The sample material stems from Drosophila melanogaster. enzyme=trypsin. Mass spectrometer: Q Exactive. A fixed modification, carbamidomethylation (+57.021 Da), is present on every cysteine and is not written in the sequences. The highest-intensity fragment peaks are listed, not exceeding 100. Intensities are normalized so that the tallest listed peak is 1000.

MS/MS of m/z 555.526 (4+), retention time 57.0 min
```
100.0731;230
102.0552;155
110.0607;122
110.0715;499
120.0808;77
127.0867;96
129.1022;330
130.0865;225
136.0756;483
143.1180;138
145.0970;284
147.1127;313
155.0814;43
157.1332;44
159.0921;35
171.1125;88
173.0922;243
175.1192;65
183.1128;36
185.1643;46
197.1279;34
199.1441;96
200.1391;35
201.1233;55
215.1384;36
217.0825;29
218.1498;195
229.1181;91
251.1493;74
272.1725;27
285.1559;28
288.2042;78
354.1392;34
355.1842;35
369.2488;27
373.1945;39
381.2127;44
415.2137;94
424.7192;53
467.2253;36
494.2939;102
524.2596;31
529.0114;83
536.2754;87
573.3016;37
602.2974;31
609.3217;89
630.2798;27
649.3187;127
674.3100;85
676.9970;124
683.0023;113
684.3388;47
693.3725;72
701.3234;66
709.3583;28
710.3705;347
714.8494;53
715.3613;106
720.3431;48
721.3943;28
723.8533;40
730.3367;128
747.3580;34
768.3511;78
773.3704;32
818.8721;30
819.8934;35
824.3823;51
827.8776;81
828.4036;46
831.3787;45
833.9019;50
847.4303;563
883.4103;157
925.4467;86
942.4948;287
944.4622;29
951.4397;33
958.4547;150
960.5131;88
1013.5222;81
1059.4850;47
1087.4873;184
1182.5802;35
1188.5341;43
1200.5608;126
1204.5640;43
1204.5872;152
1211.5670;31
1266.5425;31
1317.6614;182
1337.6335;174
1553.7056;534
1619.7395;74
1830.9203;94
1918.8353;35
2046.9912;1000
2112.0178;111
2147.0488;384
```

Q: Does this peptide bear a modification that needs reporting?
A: Negative.

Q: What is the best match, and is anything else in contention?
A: ATTDREVELDELHTDIYAK
Probability: 99%

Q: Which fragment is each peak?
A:
- y1, 147.1127
- y2, 218.1498
- y3, 381.2127
- y4, 494.2939
- y5, 609.3217
- y6, 710.3705
- y7, 847.4303
- y8, 960.5131
- y10, 1204.5872
- y11, 1317.6614
- y12++, 723.8533
- y15, 1830.9203
- y16+++, 649.3187
- y17, 2046.9912
- y17+++, 683.0023
- b2, 173.0922
- b6, 674.3100
- b7, 773.3704
- y1-H2O, 129.1022
- y1-NH3, 130.0865
- y2-H2O, 200.1391
- y2-NH3, 201.1233
- y7-H2O++, 415.2137
- y8-H2O, 942.4948
- y9-H2O++, 536.2754
- y12-H2O++, 714.8494
- b2-H2O, 155.0814
- a2, 145.0970
- int. TD, 217.0825
- int. EV, 229.1181
- int. LH, 251.1493
- int. HTD, 354.1392
- int. LHTD, 467.2253
- immonium E, 102.0552
- immonium H, 110.0715
- immonium Y, 136.0756

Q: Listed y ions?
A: y1, y2, y3, y4, y5, y6, y7, y8, y10, y11, y12, y15, y16 and y17.

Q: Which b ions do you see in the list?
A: b2, b6 and b7.

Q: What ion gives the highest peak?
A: m/z 2046.9912 represents y17, namely the last 17 residues (TDREVELDELHTDIYAK), charge 1+.

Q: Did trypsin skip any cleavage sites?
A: Cleavage did not occur after R5; the total is 1.